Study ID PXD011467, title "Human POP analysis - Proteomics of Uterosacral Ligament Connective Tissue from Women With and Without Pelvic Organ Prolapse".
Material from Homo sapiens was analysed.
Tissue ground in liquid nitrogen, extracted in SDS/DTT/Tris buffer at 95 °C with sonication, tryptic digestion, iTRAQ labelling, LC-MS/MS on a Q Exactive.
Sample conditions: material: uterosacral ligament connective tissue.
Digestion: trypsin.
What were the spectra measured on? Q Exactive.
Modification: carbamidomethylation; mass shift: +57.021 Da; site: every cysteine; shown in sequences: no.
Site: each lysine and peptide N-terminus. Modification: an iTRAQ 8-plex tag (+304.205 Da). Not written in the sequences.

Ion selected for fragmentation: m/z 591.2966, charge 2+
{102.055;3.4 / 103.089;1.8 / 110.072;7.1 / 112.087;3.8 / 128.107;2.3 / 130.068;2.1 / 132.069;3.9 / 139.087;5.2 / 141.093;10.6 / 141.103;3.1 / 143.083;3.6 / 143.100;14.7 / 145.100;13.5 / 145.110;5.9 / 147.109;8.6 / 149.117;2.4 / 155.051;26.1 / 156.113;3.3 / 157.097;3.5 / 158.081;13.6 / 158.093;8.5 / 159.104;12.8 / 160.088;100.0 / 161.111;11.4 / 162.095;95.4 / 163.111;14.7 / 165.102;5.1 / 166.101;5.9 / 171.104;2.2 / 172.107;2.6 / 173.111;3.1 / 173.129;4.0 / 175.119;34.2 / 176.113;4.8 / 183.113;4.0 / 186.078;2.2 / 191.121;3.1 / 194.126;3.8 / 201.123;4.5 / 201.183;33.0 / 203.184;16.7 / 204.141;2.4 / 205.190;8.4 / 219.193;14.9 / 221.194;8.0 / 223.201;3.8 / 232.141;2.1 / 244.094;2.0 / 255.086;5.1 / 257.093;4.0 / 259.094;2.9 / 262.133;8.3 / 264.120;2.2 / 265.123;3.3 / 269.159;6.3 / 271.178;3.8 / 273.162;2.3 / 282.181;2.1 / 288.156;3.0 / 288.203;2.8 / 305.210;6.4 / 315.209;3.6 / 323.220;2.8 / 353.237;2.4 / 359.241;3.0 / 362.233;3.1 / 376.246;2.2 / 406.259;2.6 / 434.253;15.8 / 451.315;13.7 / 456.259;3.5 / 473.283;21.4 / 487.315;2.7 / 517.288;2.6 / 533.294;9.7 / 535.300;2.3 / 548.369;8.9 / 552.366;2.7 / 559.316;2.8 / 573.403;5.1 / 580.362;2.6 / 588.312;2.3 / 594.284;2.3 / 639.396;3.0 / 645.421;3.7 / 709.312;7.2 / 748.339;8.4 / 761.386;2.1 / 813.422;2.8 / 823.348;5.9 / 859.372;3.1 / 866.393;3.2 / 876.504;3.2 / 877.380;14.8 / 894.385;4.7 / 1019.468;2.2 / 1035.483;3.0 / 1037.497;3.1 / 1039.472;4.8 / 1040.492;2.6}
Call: ECDNALR
Est. probability: 99%
Mods: only the fixed ones
Molecular formula: C40[13C]7H80N15[15N]O17S
Matched intensity: 18%
Bond coverage: 6 of 6
Order taken from the database: none
Peak annotations: 175.119 y1 | 473.283 y4 | 434.253 b1 | 158.093 y1-NH3 | 748.339 y6 | 709.312 b3 | 305.210 intact tag | 823.348 b4 | 894.385 b5 | 271.178 y2-NH3 | 112.087 imm(R-NH3) | 456.259 y4-NH3 | 102.055 imm(E) | 866.393 a5 | 359.241 y3 | 288.203 y2 | 406.259 a1 | 594.284 b2 | 588.312 y5